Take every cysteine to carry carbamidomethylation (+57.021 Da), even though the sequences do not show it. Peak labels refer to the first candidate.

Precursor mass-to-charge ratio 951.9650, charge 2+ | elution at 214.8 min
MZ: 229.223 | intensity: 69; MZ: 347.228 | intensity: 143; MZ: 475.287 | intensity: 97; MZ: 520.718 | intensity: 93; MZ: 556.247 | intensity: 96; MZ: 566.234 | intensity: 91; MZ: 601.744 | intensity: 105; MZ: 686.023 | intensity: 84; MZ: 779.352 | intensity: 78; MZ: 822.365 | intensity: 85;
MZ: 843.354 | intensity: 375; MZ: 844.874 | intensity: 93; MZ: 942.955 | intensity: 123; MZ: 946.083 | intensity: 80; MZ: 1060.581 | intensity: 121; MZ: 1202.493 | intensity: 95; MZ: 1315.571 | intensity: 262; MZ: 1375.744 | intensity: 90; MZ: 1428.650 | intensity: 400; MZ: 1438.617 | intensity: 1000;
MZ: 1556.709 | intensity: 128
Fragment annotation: b13 at 1428.650; b8 at 843.354; b12 at 1315.571; y3 at 347.228; b14 at 1556.709; prec-H2O++ at 942.955; y9 at 1060.581; b11++ at 601.744; y4 at 475.287; b11 at 1202.493; b10++ at 566.234; y12 at 1375.744; b15++ at 822.365
Leading candidate: [Formyl]-GNRGDSIDQCALIQSIK
Assignment confidence: toss-up
Alternative assignments: GNRGDS[Formyl]IDQCALIQSIK - long shot
Same sequence; the site is what is uncertain.
Neutral mass: 1901.915 Da

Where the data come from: Sample origin: Homo sapiens. The sample: strain: adipose tissue-derived mesenchymal stem cells (passage 4); material: small extracellular vesicles from culture supernatant; treatment: none (control); medium: serum-free advanced DMEM with GlutaMAX; time: 48 h conditioning; extract: ultracentrifugation-enriched small extracellular vesicles, tryptic digest. The peptides result from digestion with trypsin. Which instrument? Q Exactive HF.